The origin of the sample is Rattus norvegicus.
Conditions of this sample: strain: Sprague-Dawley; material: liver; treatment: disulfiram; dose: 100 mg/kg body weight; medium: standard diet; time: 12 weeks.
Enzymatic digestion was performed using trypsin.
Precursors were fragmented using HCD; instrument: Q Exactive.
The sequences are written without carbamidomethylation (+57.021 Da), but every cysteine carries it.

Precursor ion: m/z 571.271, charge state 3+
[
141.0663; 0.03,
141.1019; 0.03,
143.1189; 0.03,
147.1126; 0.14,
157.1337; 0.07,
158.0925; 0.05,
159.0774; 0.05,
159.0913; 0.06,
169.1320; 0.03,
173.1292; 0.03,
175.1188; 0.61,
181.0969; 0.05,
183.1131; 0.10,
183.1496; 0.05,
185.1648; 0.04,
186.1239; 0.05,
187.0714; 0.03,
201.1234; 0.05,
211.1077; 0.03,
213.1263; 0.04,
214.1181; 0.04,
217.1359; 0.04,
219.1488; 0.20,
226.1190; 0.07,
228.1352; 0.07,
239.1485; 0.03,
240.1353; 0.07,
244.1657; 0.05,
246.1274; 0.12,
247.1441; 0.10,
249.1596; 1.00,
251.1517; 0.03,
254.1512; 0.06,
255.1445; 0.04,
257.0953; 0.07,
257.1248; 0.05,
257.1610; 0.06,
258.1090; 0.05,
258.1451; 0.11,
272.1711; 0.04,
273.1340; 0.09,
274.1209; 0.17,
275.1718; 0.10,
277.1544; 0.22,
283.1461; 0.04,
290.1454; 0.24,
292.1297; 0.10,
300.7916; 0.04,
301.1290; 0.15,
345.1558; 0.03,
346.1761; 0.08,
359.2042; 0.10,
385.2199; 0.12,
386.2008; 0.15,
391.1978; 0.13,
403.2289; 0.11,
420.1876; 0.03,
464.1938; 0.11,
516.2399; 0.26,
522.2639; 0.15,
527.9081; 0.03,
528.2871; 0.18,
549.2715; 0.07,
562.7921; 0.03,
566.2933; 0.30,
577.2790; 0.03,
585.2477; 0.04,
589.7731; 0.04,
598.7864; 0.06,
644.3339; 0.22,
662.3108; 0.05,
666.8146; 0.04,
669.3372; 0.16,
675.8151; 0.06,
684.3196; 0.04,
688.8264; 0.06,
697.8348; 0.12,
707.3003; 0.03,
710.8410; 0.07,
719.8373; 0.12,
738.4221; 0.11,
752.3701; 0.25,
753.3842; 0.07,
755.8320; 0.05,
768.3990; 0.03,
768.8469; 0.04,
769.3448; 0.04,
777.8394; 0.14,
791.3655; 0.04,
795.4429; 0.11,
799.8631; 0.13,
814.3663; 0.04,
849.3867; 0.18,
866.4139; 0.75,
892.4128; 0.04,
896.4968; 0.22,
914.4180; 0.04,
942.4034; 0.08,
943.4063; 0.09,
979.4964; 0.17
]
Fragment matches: 158.0925 y1-NH3; 175.1188 y1; 246.1274 a2; 274.1209 b2; 290.1454 y2; 345.1558 b3; 516.2399 y4; 589.7731 b11-H2O(2+); 598.7864 b11(2+); 644.3339 y5; 675.8151 y12-NH3(2+); 684.3196 y12(2+); 710.8410 y13-H2O(2+); 719.8373 y13(2+); 769.3448 b14(2+); 799.8631 y14(2+)
Rank 1: LCAATATILDKPEDR, carrying a calcium ion in place of two protons (+37.947 Da) at an undetermined site
Estimated confidence: 90%